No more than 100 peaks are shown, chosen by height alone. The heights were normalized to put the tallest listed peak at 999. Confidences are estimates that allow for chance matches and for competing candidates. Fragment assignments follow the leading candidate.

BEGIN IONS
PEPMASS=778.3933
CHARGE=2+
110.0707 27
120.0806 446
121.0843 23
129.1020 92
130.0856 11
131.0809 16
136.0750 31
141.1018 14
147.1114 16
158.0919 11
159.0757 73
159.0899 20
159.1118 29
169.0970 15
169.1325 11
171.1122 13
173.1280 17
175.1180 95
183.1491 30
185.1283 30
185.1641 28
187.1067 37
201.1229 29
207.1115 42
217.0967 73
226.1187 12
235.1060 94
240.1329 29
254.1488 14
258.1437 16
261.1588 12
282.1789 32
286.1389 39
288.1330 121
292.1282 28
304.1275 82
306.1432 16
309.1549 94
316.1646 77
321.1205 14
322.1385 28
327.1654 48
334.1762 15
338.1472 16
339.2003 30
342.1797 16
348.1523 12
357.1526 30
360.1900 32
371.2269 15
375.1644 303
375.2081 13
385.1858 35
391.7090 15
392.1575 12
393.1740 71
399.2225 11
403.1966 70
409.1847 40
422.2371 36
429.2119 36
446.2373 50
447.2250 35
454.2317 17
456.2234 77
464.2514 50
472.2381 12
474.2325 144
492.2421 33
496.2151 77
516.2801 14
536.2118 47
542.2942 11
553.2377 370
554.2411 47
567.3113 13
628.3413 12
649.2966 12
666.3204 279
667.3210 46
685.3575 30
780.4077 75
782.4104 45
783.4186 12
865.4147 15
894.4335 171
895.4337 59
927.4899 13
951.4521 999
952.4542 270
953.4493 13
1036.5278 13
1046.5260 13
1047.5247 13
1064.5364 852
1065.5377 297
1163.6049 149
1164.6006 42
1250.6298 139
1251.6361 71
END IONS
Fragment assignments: 175.1180 [y_1 +R]; 338.1472 [y_2 +M[Dioxidation]]; 409.1847 [y_3 +A]; 496.2151 [y_4 +S]; 553.2377 [y_5 +G]; 666.3204 [y_6 +L]; 894.4335 [y_8 +DI]; 951.4521 [y_9 +G]; 1064.5364 [y_10 +L]; 1163.6049 [y_11 +V]; 1250.6298 [y_12 +S]; 159.0757 [b_2 +AS]; 306.1432 [b_3 +F]; 393.1740 [b_4 +S]; 492.2421 [b_5 +V]; 158.0919 [y_1-NH3]; 321.1205 [y_2-NH3]; 392.1575 [y_3-NH3]; 536.2118 [y_5-NH3]; 649.2966 [y_6-NH3]; 1046.5260 [y_10-H2O]; 288.1330 [b_3-H2O]; 375.1644 [b_4-H2O]; 474.2325 [b_5-H2O]; 131.0809 [a_2]; 464.2514 [a_5]; 159.1118 [SV-CO internal]; 169.0970 [SV-H2O internal]; 171.1122 [LG internal]; 187.1067 [SV internal]; 207.1115 [SF-CO internal]; 217.0967 [SF-H2O internal]; 235.1060 [SF internal]; 240.1329 [LGS-H2O internal]; 258.1437 [LGS internal]; 286.1389 [LGD internal]; 304.1275 [SFS-H2O internal]; 316.1646 [FSV-H2O internal]; 322.1385 [SFS internal]; 334.1762 [FSV internal]; 371.2269 [ILGS internal]; 399.2225 [LGDI internal]; 120.0806 [imm. F]; 121.0843 [imm. F M+1]; 554.2411 [y_5 M+1]; 667.3210 [y_6 M+1]; 895.4337 [y_8 M+1]; 952.4542 [y_9 M+1]; 953.4493 [y_9 M+2]; 1047.5247 [y_10-H2O M+1]; 1065.5377 [y_10 M+1]; 1164.6006 [y_11 M+1]; 1251.6361 [y_12 M+1]
Peptide: ASFSVLGDILGSAM[Dioxidation]R
Conf.: fairly high, 90%
Precursor mass error: +0.5 ppm
Share of listed intensity explained: 82%
Precursor neutral mass: 1554.772 Da
Stretches of unproven order: A1-S2, D8-I9

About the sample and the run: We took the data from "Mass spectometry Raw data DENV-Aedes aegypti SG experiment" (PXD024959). The study's record names Aedes aegypti and Dengue virus. The proteins had been digested by trypsin.